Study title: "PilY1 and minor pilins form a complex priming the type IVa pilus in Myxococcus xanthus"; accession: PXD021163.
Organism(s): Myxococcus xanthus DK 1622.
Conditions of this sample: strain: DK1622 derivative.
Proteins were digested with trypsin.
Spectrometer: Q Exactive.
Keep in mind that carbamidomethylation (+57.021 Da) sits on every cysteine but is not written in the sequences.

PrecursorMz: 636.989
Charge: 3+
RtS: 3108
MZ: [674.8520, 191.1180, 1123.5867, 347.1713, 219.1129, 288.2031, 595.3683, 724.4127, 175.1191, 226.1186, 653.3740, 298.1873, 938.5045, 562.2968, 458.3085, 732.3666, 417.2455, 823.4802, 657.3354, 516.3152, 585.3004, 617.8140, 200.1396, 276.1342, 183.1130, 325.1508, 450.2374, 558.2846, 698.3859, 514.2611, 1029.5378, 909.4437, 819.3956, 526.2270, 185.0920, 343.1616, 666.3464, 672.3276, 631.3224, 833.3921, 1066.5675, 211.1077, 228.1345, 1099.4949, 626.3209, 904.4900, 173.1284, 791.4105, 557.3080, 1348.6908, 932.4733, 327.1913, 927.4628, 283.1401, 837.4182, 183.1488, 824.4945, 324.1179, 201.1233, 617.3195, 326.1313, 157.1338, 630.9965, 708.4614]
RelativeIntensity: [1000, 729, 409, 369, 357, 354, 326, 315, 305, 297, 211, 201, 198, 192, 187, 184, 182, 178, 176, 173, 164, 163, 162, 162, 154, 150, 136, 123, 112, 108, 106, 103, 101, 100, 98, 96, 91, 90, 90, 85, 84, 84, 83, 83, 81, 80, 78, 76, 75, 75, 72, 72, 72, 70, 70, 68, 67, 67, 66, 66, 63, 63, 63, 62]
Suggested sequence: AFQVDPQGQDVAHVEIR, firm, 99%
Modified residues: none
Chemical formula: C83H129N25O27
Theoretical neutral mass: 1907.9490 Da
Intensity explained: 64%
Backbone bonds with an ion: 15 of 16
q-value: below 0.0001
From protein: Tim44-like domain-containing protein (MXAN_3756, Q1D5Y5)
Fragment annotation: 674.8520 is y12 2+ | 191.1180 is a2 | 1123.5867 is y10 | 347.1713 is b3 | 219.1129 is b2 | 288.2031 is y2 | 724.4127 is y6 | 175.1191 is y1 | 226.1186 is int PQ | 653.3740 is y5 | 938.5045 is y8 | 562.2968 is y10 2+ | 732.3666 is y13 2+ | 417.2455 is y3 | 823.4802 is y7 | 516.3152 is y4 | 617.8140 is y11-NH3 2+ | 200.1396 is int QV-CO | 276.1342 is int FQ | 526.2270 is int PQGQD | 343.1616 is int QVD | 1066.5675 is y9 | 228.1345 is int QV | 626.3209 is y11 2+ | 1348.6908 is y12 | 327.1913 is y5 2+ | 283.1401 is int PQG | 837.4182 is y15-NH3 2+ | 617.3195 is y11-H2O 2+